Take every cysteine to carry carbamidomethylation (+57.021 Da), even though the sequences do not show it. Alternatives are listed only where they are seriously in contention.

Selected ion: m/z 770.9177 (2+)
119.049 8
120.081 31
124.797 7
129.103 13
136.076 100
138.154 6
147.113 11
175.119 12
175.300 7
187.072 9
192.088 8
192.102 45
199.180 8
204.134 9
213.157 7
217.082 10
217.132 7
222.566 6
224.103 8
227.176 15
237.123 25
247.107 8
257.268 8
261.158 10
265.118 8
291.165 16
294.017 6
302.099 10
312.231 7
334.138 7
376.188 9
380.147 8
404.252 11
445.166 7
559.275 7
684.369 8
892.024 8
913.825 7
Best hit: YTDADFILVVLSGK - 85% or none of these - 15%
Modified residues: none | Calculated mass: 1539.8185 Da | Share of listed intensity explained: 64% | Backbone bonds with an ion: 6 of 13 | Residues the ladder does not order: Y1-T2, A4-V10
Fragment ions: imm. F = 120.08 | y1-H2O = 129.10 | imm. Y = 136.08 | y1 = 147.11 | internal DA = 187.07 | internal IL-CO = 199.18 | y2 = 204.13 | internal TD = 217.08 | internal IL = 227.18 | a2 = 237.12 | b2-H2O = 247.11 | internal FI = 261.16 | b2 = 265.12 | y3 = 291.17 | internal DAD = 302.10 | internal ADF = 334.14 | internal DFI = 376.19 | b3 = 380.15 | y4 = 404.25

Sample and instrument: Proteins were digested with trypsin. The spectra were recorded with HCD fragmentation.